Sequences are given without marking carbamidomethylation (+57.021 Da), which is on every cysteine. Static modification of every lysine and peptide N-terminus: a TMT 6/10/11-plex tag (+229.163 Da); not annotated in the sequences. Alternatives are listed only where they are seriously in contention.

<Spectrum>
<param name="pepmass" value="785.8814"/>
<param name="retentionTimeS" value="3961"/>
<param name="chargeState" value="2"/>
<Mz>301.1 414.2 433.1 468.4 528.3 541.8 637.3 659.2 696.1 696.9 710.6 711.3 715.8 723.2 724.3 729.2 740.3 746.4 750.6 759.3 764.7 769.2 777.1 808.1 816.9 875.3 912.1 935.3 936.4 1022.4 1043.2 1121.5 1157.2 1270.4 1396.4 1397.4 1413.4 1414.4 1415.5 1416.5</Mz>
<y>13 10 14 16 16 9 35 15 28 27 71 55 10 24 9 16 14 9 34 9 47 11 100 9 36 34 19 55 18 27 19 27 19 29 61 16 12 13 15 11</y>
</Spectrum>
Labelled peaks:
696.1 → y5
912.1 → y7 +SE
1043.2 → y8 +M
1157.2 → y9 +N
1270.4 → y10 +L
301.1 → b1 +A
414.2 → b2 +L
528.3 → b3 +N
659.2 → b4 +M
746.4 → b5 +S
875.3 → b6 +E
1022.4 → b7 +F
1121.5 → b8 +V
1396.4 → b10 +CD
808.1 → y6-NH3
729.2 → b5-NH3
777.1 → precursor-H2O^2
1397.4 → b10+i
Call: ALNMSEFVCDR
Est. probability: 0.99
Error: +0.0 ppm
Matched intensity: 46%
Backbone bonds with an ion: 9 of 10
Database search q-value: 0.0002
Species: Mus musculus
Observed mass: 1569.748 Da

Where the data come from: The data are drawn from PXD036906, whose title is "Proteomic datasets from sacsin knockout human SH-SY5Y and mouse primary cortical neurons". Derived from Mus musculus. For digestion, trypsin was used. Fragmentation was carried out by CID. Fragment masses are of low resolution, good to about 0.5 m/z.